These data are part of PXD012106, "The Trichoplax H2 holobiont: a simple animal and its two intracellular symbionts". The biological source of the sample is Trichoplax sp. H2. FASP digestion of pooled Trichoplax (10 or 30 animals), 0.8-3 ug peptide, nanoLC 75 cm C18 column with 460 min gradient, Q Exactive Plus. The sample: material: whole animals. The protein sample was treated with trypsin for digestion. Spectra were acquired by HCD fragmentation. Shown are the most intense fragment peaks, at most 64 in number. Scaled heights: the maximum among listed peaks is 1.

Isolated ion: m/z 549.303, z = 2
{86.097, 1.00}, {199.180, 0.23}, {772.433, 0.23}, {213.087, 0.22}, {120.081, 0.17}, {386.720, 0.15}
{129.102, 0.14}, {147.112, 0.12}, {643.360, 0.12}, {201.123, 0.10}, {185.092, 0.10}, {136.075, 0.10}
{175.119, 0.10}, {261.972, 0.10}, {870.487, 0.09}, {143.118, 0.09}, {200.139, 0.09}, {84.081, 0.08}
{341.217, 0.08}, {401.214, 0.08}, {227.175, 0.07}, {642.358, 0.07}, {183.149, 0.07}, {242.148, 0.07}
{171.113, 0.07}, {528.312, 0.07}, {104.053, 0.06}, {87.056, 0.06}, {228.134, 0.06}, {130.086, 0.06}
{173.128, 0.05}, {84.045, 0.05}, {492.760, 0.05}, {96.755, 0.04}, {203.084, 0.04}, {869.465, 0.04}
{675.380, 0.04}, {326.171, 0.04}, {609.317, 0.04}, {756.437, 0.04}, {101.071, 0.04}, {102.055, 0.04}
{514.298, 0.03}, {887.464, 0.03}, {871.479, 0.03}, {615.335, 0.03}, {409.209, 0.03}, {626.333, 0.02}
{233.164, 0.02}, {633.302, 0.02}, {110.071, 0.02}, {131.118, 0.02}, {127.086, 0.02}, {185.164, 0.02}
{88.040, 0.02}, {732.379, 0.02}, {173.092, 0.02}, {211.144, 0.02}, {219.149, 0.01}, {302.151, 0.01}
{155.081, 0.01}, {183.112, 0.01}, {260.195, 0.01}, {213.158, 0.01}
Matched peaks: {"y1 +K": 147.11, "y2 +L": 260.20, "y5 +GPN": 528.31, "y6 +F": 675.38, "y7 +P": 772.43, "y7^2": 386.72, "y8 +D": 887.46, "y9^2 +P": 492.76, "b2 +LP": 211.14, "b3 +D": 326.17, "y1-H2O": 129.10, "y1-NH3": 130.09, "a2": 183.15, "int(GP-CO)": 127.09, "int(GP)": 155.08, "int(PD-CO)": 185.09, "int(NL-CO)": 200.14, "int(PD)": 213.09, "int(NL)": 228.13, "int(PFG)": 302.15, "imm K-NH3": 84.08, "imm L/I": 86.10, "imm N": 87.06, "imm D": 88.04, "imm F": 120.08}
Suggested sequence: LPDPFGPNLK, probability 99%
Elemental formula: C52H80N12O14
Monoisotopic mass: 1096.5917 Da
Share of listed intensity explained: 57%
Bonds covered: 7 of 9
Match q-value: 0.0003
Order not shown by the fragments: G6-N8
Likely co-fragmented peptide: LLNIQIPER, 2+, precursor 548.33. Ions: y1 175.12, b2 227.18, b3 341.22, y3 401.21, y4 514.30, y5 642.36